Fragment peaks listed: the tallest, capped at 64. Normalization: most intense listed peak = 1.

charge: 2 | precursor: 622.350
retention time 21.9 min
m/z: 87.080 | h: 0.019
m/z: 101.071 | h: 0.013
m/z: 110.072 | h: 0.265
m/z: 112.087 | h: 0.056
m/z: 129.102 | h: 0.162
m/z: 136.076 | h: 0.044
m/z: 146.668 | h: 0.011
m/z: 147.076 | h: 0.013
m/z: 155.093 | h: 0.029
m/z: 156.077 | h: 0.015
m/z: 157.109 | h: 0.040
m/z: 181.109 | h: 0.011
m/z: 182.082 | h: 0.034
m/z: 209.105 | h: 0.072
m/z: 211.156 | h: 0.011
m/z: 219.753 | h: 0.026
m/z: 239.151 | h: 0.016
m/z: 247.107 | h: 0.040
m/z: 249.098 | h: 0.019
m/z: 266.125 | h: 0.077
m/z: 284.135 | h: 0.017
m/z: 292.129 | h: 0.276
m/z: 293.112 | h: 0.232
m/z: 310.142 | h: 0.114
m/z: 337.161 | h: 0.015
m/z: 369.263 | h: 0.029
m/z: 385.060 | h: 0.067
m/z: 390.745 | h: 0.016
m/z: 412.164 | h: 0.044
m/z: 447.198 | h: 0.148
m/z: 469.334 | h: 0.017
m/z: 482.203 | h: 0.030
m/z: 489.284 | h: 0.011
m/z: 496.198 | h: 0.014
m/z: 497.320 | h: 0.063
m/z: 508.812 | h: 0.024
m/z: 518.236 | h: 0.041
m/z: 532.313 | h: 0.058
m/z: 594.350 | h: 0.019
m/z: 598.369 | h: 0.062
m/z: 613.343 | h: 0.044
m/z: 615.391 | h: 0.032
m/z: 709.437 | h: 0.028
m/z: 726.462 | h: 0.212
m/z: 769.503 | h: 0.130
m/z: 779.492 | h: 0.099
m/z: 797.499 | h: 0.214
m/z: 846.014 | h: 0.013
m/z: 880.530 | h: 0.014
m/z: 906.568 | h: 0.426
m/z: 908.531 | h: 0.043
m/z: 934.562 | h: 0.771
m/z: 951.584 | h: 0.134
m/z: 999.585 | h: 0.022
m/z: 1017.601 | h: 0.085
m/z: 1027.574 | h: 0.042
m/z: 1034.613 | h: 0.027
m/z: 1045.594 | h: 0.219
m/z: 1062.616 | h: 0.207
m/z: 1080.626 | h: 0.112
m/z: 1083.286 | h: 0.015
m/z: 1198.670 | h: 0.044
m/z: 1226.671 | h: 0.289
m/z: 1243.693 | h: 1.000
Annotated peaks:
182.08: y1 +Y
310.14: y2 +Q
447.20: y3 +H
518.24: y4 +A
369.26: b3 +RVL
497.32: b4 +Q
598.37: b5 +T
726.46: b6 +K
797.50: b7 +A
934.56: b8 +H
1062.62: b9 +Q
292.13: y2-H2O
293.11: y2-NH3
239.15: b2-NH3
709.44: b6-NH3
779.49: b7-H2O
390.75: b7-NH3++
1045.59: b9-NH3
769.50: a7
906.57: a8
613.34: precursor-H2O++
1243.69: precursor
181.11: int AH-CO
209.11: int AH
266.13: int HQ
337.16: int AHQ
101.07: immonium Q
110.07: immonium H
112.09: immonium R-NH3
136.08: immonium Y
ID: RVLQTKAHQY
Confidence in the match: very high, 99%
Mods: none; Formula: C55H90N18O15; Calculated monoisotopic mass: 1242.6833 Da; Explained intensity: 76%; Backbone bonds with an ion: 7 of 9; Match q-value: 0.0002; From protein: Telomerase protein component 1 (TEP1, Q99973); Position in protein: 1751-1760; Protein's organism: Homo sapiens; Neutral mass: 1242.685 Da

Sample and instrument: The sample was sourced from Homo sapiens. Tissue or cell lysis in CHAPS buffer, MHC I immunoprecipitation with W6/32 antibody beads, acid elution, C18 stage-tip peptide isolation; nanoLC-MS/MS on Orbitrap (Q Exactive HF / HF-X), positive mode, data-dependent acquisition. Sample conditions: extract: MHC class I immunoprecipitated peptides. A protease was not used on the sample before the peptides were measured.